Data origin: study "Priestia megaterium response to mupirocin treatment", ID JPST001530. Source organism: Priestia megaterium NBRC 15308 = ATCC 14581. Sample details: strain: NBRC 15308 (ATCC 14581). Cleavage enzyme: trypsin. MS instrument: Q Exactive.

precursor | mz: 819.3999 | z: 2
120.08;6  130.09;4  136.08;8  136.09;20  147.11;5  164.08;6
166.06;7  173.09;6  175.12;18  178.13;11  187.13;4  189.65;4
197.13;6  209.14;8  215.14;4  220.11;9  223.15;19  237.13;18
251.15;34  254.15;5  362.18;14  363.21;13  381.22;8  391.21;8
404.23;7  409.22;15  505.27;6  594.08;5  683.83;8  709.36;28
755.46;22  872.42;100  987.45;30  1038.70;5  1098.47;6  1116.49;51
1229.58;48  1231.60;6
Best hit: ATVHLEDYGFTSAAR
P(correct): 99%
PTMs: none
Precursor error: +0.4 ppm
Backbone bonds with an ion: 10 of 14
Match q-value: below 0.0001
Source protein: Isoleucine--tRNA ligase (ileS, A0A0B6AVD3)
Position in protein: 689-703
Organism: Priestia megaterium
Neutral mass: 1636.785 Da
Order not fixed by the main ion series: A1-T2, G9-F10, S12-A14
Matched peaks:
- 120.08: imm(F)
- 136.08: imm(Y)
- 173.09: b2
- 175.12: y1
- 209.14: int(VH-CO)
- 223.15: int(HL-CO)
- 237.13: int(VH)
- 251.15: int(HL)
- 254.15: b3-H2O
- 381.22: a4
- 391.21: b4-H2O
- 404.23: y4
- 409.22: b4
- 505.27: y5
- 683.83: y12^2+
- 709.36: y7
- 872.42: y8
- 987.45: y9
- 1098.47: y10-H2O
- 1116.49: y10
- 1229.58: y11